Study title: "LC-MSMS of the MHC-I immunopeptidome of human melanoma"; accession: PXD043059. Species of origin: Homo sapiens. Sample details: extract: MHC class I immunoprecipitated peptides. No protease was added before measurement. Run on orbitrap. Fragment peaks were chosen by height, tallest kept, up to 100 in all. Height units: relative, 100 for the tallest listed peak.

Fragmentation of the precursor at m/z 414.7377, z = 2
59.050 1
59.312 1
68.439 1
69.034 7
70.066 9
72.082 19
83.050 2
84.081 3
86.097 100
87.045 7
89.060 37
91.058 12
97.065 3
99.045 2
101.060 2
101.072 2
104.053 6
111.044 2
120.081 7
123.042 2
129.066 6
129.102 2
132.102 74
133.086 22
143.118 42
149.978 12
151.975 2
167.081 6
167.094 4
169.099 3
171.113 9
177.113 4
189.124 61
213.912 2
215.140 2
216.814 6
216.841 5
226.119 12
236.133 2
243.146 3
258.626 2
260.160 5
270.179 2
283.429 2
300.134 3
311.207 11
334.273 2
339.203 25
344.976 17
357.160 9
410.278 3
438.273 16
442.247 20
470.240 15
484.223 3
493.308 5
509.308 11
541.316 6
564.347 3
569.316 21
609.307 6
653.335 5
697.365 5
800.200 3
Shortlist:
* MPAGLVAGL | 0.98
Precursor mass error: +4.0 ppm; Neutral mass: 827.461 Da
Interpreted peaks: {"y1": 132.102, "y2": 189.124, "y3": 260.160, "b3": 300.134, "b4": 357.160, "b5": 470.240, "b6": 569.316, "b8": 697.365, "y2-H2O": 171.113, "a5": 442.247, "a6": 541.316, "int. AG-CO": 101.072, "int. AG": 129.066, "int. PA": 169.099, "int. PAG": 226.119, "int. GLV": 270.179, "int. PAGL": 339.203, "int. PAGLV": 438.273, "int. PAGLVA": 509.308, "Imm-P": 70.066, "Imm-V": 72.082, "Imm-L/I": 86.097, "Imm-M": 104.053}